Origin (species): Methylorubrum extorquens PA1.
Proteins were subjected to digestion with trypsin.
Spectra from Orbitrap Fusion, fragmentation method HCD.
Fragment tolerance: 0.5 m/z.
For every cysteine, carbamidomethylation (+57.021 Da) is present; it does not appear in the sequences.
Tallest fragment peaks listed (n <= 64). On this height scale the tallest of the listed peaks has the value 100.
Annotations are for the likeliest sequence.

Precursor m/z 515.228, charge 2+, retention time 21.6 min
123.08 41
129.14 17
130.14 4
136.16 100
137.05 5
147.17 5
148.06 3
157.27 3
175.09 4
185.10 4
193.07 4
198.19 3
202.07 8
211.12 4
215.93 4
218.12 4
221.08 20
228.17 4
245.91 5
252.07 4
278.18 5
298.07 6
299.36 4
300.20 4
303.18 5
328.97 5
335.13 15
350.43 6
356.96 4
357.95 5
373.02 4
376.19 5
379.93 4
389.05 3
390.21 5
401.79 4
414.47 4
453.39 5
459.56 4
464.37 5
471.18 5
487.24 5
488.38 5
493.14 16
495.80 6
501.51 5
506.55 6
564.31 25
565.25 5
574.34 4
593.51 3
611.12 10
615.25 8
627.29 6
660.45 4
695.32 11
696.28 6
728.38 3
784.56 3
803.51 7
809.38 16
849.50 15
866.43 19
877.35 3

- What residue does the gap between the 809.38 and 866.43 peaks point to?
  Peak-to-peak difference 57.05; matches glycine (G), residue mass 57.02.

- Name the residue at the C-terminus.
  Lysine (K)

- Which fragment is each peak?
  129.14 [y1-H2O], 147.17 [y1], 193.07 [a2], 221.08 [b2], 278.18 [y2], 335.13 [b3], 493.14 [y4], 564.31 [y5], 565.25 [y5+i], 695.32 [y6], 696.28 [y6+i], 809.38 [y7], 866.43 [y8]

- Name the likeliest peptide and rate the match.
  YGNMASQMK [confident]

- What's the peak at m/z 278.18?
  mz=278.18; ion=y2; description=the last 2 residues (MK), charge 1+

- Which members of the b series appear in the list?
  b2 and b3.

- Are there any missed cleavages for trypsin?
  The peptide contains none.